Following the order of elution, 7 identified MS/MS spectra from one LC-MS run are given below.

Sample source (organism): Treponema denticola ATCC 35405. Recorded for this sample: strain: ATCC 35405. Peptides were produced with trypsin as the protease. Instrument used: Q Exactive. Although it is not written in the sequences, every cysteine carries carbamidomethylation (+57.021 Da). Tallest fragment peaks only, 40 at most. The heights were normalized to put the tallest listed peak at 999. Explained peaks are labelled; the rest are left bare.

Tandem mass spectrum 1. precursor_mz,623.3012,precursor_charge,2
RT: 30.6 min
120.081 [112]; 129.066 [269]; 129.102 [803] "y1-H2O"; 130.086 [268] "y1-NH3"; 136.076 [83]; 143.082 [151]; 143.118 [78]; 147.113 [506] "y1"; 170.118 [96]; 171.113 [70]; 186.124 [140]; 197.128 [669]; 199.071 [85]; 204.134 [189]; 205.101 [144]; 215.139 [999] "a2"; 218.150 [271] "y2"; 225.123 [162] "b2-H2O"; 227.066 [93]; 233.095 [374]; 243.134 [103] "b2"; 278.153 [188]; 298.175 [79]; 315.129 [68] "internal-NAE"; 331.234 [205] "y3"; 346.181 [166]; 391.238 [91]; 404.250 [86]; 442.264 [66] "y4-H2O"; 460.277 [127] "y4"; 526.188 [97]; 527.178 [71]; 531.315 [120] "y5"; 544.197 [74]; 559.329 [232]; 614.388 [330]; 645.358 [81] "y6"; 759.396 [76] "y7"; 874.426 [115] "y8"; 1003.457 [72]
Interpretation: EIEDNNAELAK
Chance of being right: 0.99
Precursor mass error: -0.5 ppm
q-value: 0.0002

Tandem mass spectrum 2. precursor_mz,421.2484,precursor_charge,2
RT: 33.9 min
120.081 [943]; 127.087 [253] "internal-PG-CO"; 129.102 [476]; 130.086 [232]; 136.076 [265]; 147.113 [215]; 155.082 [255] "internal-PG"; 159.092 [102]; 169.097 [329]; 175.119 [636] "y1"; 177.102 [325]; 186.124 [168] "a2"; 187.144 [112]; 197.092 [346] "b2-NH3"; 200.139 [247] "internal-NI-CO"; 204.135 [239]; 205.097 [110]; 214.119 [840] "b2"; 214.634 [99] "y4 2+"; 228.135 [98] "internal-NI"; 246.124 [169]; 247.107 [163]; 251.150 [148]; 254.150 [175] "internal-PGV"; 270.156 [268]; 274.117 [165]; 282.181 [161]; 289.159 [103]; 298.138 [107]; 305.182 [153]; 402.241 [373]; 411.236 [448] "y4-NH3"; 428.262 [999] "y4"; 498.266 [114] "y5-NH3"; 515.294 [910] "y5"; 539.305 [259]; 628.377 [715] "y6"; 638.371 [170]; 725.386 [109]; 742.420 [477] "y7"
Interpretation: VNISPGVR
Chance of being right: 0.99
Precursor mass error: +0.6 ppm
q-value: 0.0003

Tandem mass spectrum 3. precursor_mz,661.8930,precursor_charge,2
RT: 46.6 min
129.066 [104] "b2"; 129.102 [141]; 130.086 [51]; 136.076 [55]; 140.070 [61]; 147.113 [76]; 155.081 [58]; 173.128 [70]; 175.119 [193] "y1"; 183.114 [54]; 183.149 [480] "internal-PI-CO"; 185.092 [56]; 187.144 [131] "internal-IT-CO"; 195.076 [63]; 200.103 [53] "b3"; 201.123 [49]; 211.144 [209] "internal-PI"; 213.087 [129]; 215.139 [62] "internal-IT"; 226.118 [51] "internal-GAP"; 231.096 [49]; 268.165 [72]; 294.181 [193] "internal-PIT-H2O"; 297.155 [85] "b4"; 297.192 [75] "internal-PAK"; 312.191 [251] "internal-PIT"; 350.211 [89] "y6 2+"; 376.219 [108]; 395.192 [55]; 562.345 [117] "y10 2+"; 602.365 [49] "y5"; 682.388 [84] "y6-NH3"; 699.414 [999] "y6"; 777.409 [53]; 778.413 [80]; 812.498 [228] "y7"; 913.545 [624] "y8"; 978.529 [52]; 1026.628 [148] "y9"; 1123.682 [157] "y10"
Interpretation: AGAPITLPAKVER
Chance of being right: 0.99
Precursor mass error: -0.3 ppm
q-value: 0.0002

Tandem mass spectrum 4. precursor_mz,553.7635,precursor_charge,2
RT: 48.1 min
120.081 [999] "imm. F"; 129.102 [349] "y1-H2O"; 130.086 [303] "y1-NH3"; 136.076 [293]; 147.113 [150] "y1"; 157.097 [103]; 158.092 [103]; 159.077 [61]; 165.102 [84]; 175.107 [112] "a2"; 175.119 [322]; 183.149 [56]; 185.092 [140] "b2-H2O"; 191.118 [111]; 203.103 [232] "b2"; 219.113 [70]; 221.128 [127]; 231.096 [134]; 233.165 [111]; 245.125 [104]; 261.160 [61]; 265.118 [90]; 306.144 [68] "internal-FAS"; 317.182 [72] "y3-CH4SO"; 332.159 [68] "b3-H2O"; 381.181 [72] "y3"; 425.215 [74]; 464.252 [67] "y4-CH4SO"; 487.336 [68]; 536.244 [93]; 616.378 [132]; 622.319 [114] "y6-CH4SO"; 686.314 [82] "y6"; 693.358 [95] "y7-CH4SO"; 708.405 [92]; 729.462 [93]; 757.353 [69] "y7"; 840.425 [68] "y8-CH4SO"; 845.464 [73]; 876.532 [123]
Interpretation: TTFASAFM[Oxidation]SK
Chance of being right: 0.99
Precursor mass error: +0.9 ppm
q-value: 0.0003

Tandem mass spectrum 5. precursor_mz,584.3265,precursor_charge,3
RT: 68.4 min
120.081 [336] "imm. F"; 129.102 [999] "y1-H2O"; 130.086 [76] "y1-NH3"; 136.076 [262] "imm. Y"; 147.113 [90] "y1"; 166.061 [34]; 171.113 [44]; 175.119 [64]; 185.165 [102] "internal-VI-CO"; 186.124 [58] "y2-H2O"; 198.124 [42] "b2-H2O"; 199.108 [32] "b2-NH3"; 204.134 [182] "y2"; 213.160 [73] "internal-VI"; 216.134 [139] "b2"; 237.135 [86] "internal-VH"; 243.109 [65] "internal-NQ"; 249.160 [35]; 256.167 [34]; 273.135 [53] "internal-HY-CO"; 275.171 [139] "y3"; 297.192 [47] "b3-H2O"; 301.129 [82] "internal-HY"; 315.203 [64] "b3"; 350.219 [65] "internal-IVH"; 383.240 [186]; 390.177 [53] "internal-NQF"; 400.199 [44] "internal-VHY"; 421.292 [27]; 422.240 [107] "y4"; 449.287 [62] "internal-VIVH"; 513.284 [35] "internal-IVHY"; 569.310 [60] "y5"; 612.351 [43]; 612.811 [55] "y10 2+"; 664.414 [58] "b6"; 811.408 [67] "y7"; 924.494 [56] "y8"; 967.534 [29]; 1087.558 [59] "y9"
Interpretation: SKVIVHYINQFFAGK
Chance of being right: 0.99
Precursor mass error: +0.6 ppm
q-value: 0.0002

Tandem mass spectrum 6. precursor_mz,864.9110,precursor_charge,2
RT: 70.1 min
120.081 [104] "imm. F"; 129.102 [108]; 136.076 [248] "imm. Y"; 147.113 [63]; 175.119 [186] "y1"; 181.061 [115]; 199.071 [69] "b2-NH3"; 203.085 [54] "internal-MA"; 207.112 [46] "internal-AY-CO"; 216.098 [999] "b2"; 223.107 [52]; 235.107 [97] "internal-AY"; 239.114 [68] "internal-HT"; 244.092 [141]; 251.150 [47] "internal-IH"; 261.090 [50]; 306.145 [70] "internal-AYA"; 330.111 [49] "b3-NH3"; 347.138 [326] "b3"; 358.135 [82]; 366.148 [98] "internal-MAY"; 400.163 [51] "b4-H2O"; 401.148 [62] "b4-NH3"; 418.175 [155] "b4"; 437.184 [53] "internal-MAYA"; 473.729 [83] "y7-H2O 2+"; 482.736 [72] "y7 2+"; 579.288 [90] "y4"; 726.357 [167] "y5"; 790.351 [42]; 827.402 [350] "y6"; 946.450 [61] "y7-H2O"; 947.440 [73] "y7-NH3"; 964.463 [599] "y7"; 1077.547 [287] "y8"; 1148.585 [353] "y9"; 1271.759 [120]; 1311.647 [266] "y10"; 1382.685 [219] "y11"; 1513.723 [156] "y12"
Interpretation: SQMAYAIHTFFQER
Chance of being right: 0.99
Precursor mass error: -0.9 ppm
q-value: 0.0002

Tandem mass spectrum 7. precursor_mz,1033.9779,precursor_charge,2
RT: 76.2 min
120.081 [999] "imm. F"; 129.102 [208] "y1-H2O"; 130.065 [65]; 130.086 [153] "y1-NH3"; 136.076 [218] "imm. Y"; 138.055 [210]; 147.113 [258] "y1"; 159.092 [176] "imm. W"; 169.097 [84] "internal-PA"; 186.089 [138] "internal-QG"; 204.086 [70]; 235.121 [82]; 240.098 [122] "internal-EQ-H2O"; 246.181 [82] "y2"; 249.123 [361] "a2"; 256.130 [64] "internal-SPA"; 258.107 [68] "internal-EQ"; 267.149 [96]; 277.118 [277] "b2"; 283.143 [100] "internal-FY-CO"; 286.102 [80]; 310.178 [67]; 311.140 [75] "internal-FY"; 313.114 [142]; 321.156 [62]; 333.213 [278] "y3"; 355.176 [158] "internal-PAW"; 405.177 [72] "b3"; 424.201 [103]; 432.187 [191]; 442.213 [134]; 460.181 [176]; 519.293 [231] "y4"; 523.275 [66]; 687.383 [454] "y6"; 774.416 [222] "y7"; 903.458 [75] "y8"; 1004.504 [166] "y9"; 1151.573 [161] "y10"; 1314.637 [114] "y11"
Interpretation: FEQGSGFYFTESPAWSVK
Chance of being right: 0.99
Precursor mass error: -0.4 ppm
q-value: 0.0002